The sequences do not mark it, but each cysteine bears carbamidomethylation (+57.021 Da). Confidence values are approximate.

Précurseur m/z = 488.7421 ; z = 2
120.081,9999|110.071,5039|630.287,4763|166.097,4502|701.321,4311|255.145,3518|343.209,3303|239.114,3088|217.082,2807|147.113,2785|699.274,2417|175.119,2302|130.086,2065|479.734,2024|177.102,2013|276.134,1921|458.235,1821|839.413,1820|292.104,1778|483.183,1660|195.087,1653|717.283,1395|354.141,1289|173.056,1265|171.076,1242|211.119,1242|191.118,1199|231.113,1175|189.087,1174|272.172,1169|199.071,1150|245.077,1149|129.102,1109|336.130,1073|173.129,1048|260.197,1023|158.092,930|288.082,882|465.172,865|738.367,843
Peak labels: y1 +K at 147.113, y2 +I at 260.197, y6 at 738.367, y7 +T at 839.413, b2 +HT at 239.114, b3 +D at 354.141, b4 +E at 483.183, b6 +FS at 717.283, y1-H2O at 129.102, y1-NH3 at 130.086, b3-H2O at 336.130, b4-H2O at 465.172, b6-H2O at 699.274, a2 at 211.119, parent-H2O++ at 479.734, internal-TD-CO at 189.087, internal-TD-H2O at 199.071, internal-TD at 217.082, internal-DE at 245.077, H immonium at 110.071, F immonium at 120.081
Top hit: HTDEFSIK [0.98]
Modifications: none
Calculated monoisotopic mass: 975.4662 Da
Precursor error: +3.6 ppm
Explained intensity: 53%
Backbone bonds with an ion: 6 of 7
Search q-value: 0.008
Residues the ladder does not order: F5-S6

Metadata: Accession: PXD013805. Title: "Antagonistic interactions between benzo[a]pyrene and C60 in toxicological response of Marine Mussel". Sample organism: Mytilus galloprovincialis. The sample: material: digestive gland. Protein cleavage by trypsin. For these measurements the instrument was LTQ Orbitrap Velos.